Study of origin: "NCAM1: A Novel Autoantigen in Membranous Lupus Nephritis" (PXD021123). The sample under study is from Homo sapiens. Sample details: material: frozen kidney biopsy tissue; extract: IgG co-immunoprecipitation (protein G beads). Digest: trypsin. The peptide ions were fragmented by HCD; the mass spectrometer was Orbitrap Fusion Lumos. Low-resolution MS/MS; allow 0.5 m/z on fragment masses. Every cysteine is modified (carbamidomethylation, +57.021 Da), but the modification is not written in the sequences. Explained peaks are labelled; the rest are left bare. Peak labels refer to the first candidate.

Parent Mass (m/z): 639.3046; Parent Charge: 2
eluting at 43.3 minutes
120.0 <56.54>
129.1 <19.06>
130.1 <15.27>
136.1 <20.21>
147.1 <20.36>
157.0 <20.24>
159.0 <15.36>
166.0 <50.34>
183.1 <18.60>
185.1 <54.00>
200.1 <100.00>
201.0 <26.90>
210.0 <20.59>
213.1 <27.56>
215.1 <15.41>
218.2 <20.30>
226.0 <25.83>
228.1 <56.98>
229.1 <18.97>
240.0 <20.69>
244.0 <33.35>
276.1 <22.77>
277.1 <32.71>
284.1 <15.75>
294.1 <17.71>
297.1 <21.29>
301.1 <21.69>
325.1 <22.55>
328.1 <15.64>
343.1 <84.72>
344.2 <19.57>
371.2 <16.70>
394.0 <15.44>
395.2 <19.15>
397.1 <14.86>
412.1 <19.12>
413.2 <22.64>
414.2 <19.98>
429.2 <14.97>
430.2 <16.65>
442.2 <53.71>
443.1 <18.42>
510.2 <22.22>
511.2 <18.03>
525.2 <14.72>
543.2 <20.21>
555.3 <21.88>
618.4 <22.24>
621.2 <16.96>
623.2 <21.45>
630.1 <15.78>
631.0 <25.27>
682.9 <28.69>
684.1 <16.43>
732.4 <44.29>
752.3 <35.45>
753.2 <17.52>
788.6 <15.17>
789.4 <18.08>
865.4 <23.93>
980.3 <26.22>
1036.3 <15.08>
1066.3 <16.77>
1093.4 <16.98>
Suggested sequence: unidentified